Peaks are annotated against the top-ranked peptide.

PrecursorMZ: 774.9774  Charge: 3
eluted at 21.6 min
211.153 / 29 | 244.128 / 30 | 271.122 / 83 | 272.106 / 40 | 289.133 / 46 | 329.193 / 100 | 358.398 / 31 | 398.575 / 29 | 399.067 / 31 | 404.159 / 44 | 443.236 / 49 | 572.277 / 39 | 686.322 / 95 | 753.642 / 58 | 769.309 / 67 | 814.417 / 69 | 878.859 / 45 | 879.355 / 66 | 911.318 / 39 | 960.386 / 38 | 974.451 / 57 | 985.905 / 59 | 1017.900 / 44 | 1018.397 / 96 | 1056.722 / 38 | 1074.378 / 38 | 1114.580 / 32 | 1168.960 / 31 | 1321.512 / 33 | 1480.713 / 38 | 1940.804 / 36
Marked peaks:
* 244.128 = int(KD)
* 271.122 = b2-H2O
* 272.106 = b2-NH3
* 289.133 = b2
* 329.193 = y3
* 404.159 = b3
* 443.236 = y4
* 572.277 = y5
* 686.322 = y6
* 753.642 = p-CH4SO+++
* 769.309 = p-NH3+++
* 814.417 = y7
* 878.859 = y14++
* 879.355 = y14++ M+1
* 911.318 = b7
* 960.386 = y15++
* 974.451 = y8
* 985.905 = y16-CH4SO++
* 1017.900 = y16++
* 1018.397 = y16++ M+1
* 1074.378 = b8
Interpretation: C[+57.0215]KDYNDDYM[+15.9949]QC[+57.0215]KNENPGR - very high
Mods: carbamidomethylation on C1, oxidation on M9 and carbamidomethylation on C11
Theoretical neutral mass: 2321.9100 Da
Explained intensity: 79%
From protein: NADH-ubiquinone oxidoreductase (CTHT_0010950, G0S0R3)
Order not fixed by the main ion series: C1-K2, N5-D7, M9-Q10, P16-R18

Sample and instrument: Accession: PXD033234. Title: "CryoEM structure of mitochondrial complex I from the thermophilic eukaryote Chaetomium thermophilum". Taxon: Thermochaetoides thermophila. The sample: material: purified mitochondrial complex I. The protease used was trypsin. Fragmentation: HCD; instrument: Orbitrap Fusion Lumos.